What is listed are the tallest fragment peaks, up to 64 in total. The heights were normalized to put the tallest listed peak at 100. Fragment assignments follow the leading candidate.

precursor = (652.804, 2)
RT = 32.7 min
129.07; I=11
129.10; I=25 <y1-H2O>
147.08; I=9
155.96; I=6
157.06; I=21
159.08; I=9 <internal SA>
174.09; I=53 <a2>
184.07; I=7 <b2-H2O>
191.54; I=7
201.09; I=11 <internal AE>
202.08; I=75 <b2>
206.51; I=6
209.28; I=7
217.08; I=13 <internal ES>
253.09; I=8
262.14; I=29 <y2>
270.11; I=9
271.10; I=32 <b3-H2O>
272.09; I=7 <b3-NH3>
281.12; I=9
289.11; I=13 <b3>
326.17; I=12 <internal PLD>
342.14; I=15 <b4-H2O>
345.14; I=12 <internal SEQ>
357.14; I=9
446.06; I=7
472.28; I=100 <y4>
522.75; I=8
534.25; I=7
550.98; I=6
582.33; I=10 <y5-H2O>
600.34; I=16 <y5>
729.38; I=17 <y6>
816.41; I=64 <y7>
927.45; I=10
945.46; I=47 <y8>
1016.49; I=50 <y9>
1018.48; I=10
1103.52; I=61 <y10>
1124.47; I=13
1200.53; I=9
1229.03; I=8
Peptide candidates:
- NSSAESEQPLDK 99%
Chemical formula: C52H85N15O24 | Calculated mass: 1303.5892 Da | Share of listed intensity explained: 79% | Backbone bonds with an ion: 8 of 11 | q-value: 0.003 | Protein's organism: Homo sapiens | Precursor neutral mass: 1303.593 Da

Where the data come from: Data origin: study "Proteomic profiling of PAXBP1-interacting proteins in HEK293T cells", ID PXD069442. Taxon: Homo sapiens. The digest was prepared with trypsin. Spectra were acquired by HCD fragmentation; the instrument was Orbitrap Fusion.